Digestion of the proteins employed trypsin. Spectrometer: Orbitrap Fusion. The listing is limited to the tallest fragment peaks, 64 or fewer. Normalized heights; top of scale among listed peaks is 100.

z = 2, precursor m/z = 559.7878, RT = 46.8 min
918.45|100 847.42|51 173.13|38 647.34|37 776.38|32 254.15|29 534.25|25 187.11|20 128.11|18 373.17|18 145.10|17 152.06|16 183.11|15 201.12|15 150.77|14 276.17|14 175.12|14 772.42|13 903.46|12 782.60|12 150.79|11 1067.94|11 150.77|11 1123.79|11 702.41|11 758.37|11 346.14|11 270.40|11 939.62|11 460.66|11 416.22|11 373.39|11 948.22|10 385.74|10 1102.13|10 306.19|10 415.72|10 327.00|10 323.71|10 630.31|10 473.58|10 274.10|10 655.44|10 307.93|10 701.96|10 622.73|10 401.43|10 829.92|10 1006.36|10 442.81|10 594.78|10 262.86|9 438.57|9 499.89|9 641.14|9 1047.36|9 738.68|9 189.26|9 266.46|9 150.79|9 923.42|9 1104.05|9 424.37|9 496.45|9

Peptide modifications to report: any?
None.

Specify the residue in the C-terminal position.
Arginine, R.

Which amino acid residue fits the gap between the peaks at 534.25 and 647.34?
It works out to 113.09, which fits leucine or isoleucine (L/I) (residue mass 113.08).

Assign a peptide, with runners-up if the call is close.
VTAAEIEETR 99%

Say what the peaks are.
173.13,a2
175.12,y1
183.11,b2-H2O
201.12,b2
254.15,b3-H2O
276.17,y2
373.17,int TAAE
534.25,y4
630.31,y5-NH3
647.34,y5
758.37,y6-H2O
776.38,y6
847.42,y7
918.45,y8

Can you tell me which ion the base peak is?
The peak at m/z 918.45 is assigned to y8, which represents the last 8 residues (AAEIEETR), charge 1+.

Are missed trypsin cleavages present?
Zero missed sites.